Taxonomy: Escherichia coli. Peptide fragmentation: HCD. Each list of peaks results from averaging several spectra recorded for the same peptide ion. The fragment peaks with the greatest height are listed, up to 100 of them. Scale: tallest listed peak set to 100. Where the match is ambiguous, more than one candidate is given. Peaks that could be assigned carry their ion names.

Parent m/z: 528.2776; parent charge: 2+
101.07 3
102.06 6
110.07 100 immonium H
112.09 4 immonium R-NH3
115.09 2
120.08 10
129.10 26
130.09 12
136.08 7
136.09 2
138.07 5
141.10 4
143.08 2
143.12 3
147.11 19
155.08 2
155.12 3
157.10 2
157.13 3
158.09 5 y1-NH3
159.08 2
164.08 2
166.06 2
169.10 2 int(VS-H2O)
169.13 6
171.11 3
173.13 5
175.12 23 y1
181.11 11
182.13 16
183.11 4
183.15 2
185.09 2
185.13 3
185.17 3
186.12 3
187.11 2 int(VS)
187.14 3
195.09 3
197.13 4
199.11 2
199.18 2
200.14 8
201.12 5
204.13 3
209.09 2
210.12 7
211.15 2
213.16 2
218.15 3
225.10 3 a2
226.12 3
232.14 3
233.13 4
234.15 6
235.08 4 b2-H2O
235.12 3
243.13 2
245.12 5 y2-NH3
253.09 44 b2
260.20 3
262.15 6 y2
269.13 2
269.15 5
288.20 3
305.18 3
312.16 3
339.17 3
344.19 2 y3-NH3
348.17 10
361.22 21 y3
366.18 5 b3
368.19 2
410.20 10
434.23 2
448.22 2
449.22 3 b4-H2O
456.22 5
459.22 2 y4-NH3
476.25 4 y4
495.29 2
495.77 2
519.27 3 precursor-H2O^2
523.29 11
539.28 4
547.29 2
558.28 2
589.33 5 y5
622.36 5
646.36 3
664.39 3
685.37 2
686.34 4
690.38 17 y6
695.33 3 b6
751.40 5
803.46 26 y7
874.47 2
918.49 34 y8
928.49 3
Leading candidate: HDITLDVSR
Confidence: 0.99
Modifications: none
Formula: C44H74N14O16
Matched intensity: 48%
Cleavages seen: 8 of 8
Order taken from the database: none